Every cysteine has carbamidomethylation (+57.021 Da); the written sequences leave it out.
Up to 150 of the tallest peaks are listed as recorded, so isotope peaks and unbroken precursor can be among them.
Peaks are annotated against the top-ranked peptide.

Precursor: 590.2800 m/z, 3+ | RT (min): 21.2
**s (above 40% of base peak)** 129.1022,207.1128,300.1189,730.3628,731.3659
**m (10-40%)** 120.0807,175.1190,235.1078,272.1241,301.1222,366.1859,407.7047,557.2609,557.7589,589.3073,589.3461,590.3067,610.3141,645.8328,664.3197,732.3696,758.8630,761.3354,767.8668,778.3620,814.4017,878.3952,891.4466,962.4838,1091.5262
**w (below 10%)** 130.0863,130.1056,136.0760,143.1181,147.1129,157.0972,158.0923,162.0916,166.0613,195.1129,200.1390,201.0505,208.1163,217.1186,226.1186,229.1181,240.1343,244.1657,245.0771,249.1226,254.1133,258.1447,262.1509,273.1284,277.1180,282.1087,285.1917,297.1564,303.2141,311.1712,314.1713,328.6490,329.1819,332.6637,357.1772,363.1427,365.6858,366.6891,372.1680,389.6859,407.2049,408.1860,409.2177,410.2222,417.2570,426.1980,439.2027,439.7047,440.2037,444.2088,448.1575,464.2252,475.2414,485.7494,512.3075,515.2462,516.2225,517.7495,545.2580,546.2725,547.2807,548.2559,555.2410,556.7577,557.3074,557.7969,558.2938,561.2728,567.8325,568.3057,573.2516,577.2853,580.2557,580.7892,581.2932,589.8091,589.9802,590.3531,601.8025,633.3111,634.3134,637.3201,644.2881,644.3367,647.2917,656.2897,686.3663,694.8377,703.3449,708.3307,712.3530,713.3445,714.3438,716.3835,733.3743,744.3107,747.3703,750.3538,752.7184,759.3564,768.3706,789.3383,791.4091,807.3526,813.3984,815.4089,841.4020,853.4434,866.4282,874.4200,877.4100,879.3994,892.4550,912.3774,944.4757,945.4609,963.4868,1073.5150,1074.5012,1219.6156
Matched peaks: immonium F 120.0807 | y1-NH3 158.0923 | y1 175.1190 | AK internal 200.1390 | a2 207.1128 | a2+i 208.1163 | b2 235.1078 | KE-H2O internal 240.1343 | ED internal 245.0771 | FE-CO internal 249.1226 | KE internal 258.1447 | FE internal 277.1180 | y2 303.2141 | AKE-H2O internal 311.1712 | EAL internal 314.1713 | AKE internal 329.1819 | y5^2 332.6637 | y6^2 389.6859 | y3 417.2570 | EDAK internal 444.2088 | y9^2 546.2725 | y14^3 561.2728 | y4 577.2853 | y10-NH3^2 601.8025 | y10^2 610.3141 | y11-NH3^2 637.3201 | y11^2 645.8328 | y5-NH3 647.2917 | y5 664.3197 | y12-NH3^2 694.8377 | y12^2 703.3449 | y13-H2O^2 758.8630 | y6-NH3 761.3354 | y13^2 767.8668 | y13^2+i 768.3706 | y6 778.3620 | b7-H2O 789.3383 | b7 807.3526 | y14^2 841.4020 | y7-NH3 874.4200 | b8 878.3952 | b8+i 879.3994 | y7 891.4466 | y7+i 892.4550 | y8-H2O 944.4757 | y8-NH3 945.4609 | y8 962.4838 | y8+i 963.4868 | y9-H2O 1073.5150 | y9-NH3 1074.5012 | y9 1091.5262 | y10 1219.6156
Candidate: SFEDAKEALNSCNKR
Match confidence: near certain
PTMs: only the fixed ones | Molecular formula: C72H117N23O27S | Calculated mass: 1767.8210 Da | Precursor error: -1.6 ppm | Share of listed intensity explained: 43% | From protein: Nucleolin (NCL, P19338) | Position in protein: 532-546 | Species: Homo sapiens | Order not shown by the fragments: none

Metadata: Species of origin: Homo sapiens. The sample: clinical group: histologically normal; time: adult; material: natural killer cells; extract: basic reversed-phase peptide fractionation; method: basic reversed-phase fractionation, LTQ Orbitrap Elite; fraction: 27. Method used for fragmentation: HCD.